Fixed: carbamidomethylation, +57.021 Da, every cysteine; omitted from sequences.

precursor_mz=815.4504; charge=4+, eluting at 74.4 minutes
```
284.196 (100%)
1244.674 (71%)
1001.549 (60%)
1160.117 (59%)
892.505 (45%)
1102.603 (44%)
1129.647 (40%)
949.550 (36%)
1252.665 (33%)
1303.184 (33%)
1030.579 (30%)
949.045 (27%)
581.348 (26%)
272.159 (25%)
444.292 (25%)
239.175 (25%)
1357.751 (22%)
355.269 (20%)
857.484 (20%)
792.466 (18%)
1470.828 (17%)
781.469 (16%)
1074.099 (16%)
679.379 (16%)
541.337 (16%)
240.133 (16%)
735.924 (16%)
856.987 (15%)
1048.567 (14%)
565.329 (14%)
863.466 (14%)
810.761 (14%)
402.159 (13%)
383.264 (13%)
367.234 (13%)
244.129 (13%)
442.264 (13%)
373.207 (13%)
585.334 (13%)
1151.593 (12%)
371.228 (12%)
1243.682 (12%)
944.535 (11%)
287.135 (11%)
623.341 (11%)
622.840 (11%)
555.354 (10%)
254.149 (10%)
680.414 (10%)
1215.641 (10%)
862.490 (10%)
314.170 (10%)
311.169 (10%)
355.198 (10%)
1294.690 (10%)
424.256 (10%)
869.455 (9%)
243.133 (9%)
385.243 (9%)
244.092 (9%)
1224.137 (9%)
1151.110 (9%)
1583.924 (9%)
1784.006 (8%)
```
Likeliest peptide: VALVTGITGQDGSYLAELLLDKGYTVHGIVR (high, 99%)
Error: +2.0 ppm
Intensity explained: 84%
Species: Phaeodactylum tricornutum
Stretches of unproven order: V1-L3, T5-G6, G28-R31
Fragment matches:
```
284.196 (100%) b3
1244.674 (71%) y11
1001.549 (60%) y9
1160.117 (59%) y21^2+
892.505 (45%) y16^2+
1102.603 (44%) y20^2+
1129.647 (40%) y10
949.550 (36%) y17^2+ M+1
1252.665 (33%) y23^2+
1303.184 (33%) y24^2+
1030.579 (30%) y18^2+
949.045 (27%) y17^2+
581.348 (26%) y5
272.159 (25%) int TGI
444.292 (25%) y4
239.175 (25%) ?
1357.751 (22%) y12
355.269 (20%) a4
857.484 (20%) y15^2+ M+1
792.466 (18%) y14^2+
1470.828 (17%) y13
781.469 (16%) y7
1074.099 (16%) y19^2+
679.379 (16%) y12^2+
541.337 (16%) b6
240.133 (16%) ?
735.924 (16%) y13^2+
856.987 (15%) y15^2+
1048.567 (14%) ?
565.329 (14%) y10^2+
863.466 (14%) ?
810.761 (14%) ?
402.159 (13%) int TGQD
383.264 (13%) b4
367.234 (13%) ?
244.129 (13%) int DK
442.264 (13%) ?
373.207 (13%) int TGIT
585.334 (13%) ?
1151.593 (12%) y21-17^2+
371.228 (12%) int LVTG
1243.682 (12%) ?
944.535 (11%) y8
287.135 (11%) int TGQ
623.341 (11%) y11^2+ M+1
622.840 (11%) y11^2+
555.354 (10%) ?
254.149 (10%) int TGI-18
680.414 (10%) y6
1215.641 (10%) y22-17^2+
862.490 (10%) ?
314.170 (10%) int LAE
311.169 (10%) ?
355.198 (10%) ?
1294.690 (10%) ?
424.256 (10%) ?
869.455 (9%) ?
243.133 (9%) int EL
385.243 (9%) int ALVT
244.092 (9%) int QD
1224.137 (9%) y22^2+
1151.110 (9%) y21-18^2+
1583.924 (9%) y14
1784.006 (8%) y16
```

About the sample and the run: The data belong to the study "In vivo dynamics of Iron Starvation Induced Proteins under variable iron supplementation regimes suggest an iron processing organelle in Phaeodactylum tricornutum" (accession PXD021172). Biological source: Phaeodactylum tricornutum. Digestion: trypsin. The data come from Q Exactive Plus.